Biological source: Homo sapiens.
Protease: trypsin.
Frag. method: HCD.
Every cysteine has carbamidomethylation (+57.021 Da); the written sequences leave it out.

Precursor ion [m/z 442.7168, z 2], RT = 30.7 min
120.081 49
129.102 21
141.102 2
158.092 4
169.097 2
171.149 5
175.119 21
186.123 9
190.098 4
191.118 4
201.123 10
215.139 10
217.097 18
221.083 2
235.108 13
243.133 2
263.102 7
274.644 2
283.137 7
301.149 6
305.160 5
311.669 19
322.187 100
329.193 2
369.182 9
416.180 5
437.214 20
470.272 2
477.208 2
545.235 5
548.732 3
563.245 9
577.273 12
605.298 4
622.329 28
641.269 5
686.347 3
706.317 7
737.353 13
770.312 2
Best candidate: FDGKDFR (98%)
Theoretical neutral mass: 883.4188 Da
Precursor mass error: +0.3 ppm
Intensity explained: 73%
Cleavages seen: 5 of 6
Source protein: Exosome RNA helicase MTR4 (MTREX, P42285)
Location: 504-510
Species: Homo sapiens
Precursor neutral mass: 883.419 Da
Matched peaks: 322.187 [y2]; 120.081 [Imm-F]; 622.329 [y5]; 175.119 [y1]; 437.214 [y3]; 311.669 [y5²⁺]; 235.108 [a2]; 737.353 [y6]; 186.123 [int. GK]; 369.182 [y6²⁺]; 563.245 [b5]; 263.102 [b2]; 301.149 [int. DGK]; 545.235 [b5-H2O]; 416.180 [int. DGKD]; 305.160 [y2-NH3]; 158.092 [y1-NH3]; 605.298 [y5-NH3]; 274.644 [y4-NH3²⁺]